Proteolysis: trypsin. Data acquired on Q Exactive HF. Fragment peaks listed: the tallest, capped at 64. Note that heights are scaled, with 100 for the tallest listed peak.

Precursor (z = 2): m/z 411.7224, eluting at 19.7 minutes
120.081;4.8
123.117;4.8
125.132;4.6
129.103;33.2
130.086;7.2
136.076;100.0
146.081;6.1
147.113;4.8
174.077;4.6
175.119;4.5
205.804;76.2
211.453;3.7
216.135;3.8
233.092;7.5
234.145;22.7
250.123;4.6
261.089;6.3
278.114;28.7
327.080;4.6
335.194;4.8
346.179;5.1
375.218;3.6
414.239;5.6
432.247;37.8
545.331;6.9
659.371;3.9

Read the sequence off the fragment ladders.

With a charge of 2+, the precursor at m/z 411.7224 amounts to 821.430 Da as a neutral molecule.

y ions read from the C-terminal end; the starting point is water plus a proton (19.018):
y1 147.113: +128.095 = K
y2 234.145: +87.032 = S
y3 335.194: +101.049 = T
y4 432.247: +97.053 = P
y5 545.331: +113.084 = L/I
y6 659.371: +114.040 = N
From the last y ion to the whole peptide (MH+): 163.07 = Y

The peptide YNIPTSK is the match, with a theoretical mass of 821.428 Da. The masses do not tell L from I, so that choice is not read from the ladders.

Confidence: secure, 99%
Identified fragments:
y1-H2O	129.103
y1-NH3	130.086
Imm-Y	136.076
y1	147.113
y2-H2O	216.135
y2	234.145
b2-NH3	261.089
b2	278.114
y3	335.194
y4-H2O	414.239
y4	432.247
y5	545.331
y6	659.371